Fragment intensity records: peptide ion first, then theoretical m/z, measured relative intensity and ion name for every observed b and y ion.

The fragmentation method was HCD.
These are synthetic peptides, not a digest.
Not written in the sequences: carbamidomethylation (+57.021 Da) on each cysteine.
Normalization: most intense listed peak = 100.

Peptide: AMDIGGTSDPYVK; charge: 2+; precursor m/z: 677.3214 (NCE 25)
- peak 147.113 6 "y1"
- peak 203.085 17 "b2"
- peak 246.181 3 "y2"
- peak 318.112 77 "b3"
- peak 431.196 11 "b4"
- peak 488.217 7 "b5"
- peak 506.297 29 "y4"
- peak 518.769 3 "y10^2"
- peak 545.239 2 "b6"
- peak 576.283 2 "y11^2"
- peak 621.324 3 "y5"
- peak 641.803 2 "y12^2"
- peak 646.286 3 "b7"
- peak 708.356 9 "y6"
- peak 809.404 7 "y7"
- peak 848.345 2 "b9"
- peak 866.425 25 "y8"
- peak 923.447 100 "y9"
- peak 1036.531 15 "y10"
- peak 1151.558 24 "y11"
- peak 1207.530 1 "b12"

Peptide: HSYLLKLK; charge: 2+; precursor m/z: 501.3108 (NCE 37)
- peak 147.113 78 "y1"
- peak 225.098 100 "b2"
- peak 260.197 67 "y2"
- peak 388.162 56 "b3"
- peak 388.292 29 "y3"
- peak 428.258 11 "b7^2"
- peak 501.246 40 "b4"
- peak 501.376 14 "y4"
- peak 614.330 50 "b5"
- peak 614.460 7 "y5"
- peak 742.425 11 "b6"
- peak 777.523 16 "y6"
- peak 864.555 34 "y7"

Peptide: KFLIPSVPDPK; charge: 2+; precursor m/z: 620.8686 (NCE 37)
- peak 147.113 11 "y1"
- peak 244.166 100 "y2"
- peak 276.171 5 "b2"
- peak 359.193 2 "y3"
- peak 389.255 13 "b3"
- peak 456.245 32 "y4"
- peak 502.339 18 "b4"
- peak 555.314 3 "y5"
- peak 642.346 2 "y6"
- peak 739.398 29 "y7"
- peak 785.492 3 "b7"
- peak 852.483 4 "y8"
- peak 965.567 4 "y9"
- peak 997.572 3 "b9"
- peak 1112.635 2 "y10"

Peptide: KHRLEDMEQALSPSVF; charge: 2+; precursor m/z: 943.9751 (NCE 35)
- peak 166.086 32 "y1"
- peak 265.155 68 "y2"
- peak 352.187 11 "y3"
- peak 422.262 15 "b3"
- peak 449.239 100 "y4"
- peak 520.253 21 "b8^2"
- peak 535.346 4 "b4"
- peak 536.271 18 "y5"
- peak 584.282 46 "b9^2"
- peak 619.801 68 "b10^2"
- peak 664.389 19 "b5"
- peak 676.343 21 "b11^2"
- peak 719.859 17 "b12^2"
- peak 779.416 67 "b6"
- peak 848.451 2 "y8"
- peak 910.456 9 "b7"
- peak 1039.499 23 "b8"
- peak 1108.534 2 "y10"
- peak 1167.557 10 "b9"
- peak 1223.561 5 "y11"
- peak 1238.595 15 "b10"
- peak 1351.679 8 "b11"
- peak 1438.711 3 "b12"

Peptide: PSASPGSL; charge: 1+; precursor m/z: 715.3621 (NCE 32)
- peak 185.092 9 "b2"
- peak 219.134 6 "y2"
- peak 256.129 11 "b3"
- peak 276.155 4 "y3"
- peak 343.161 28 "b4"
- peak 373.208 100 "y4"
- peak 440.214 3 "b5"
- peak 460.240 18 "y5"
- peak 497.235 2 "b6"
- peak 584.267 5 "b7"

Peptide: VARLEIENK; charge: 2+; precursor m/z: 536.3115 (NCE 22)
- peak 147.113 22 "y1"
- peak 261.156 93 "y2"
- peak 327.214 6 "b3"
- peak 390.198 8 "y3"
- peak 463.259 5 "b8^2"
- peak 486.777 2 "y8^2"
- peak 503.282 18 "y4"
- peak 569.341 27 "b5"
- peak 632.325 3 "y5"
- peak 682.425 23 "b6"
- peak 745.409 4 "y6"
- peak 811.467 100 "b7"
- peak 925.510 26 "b8"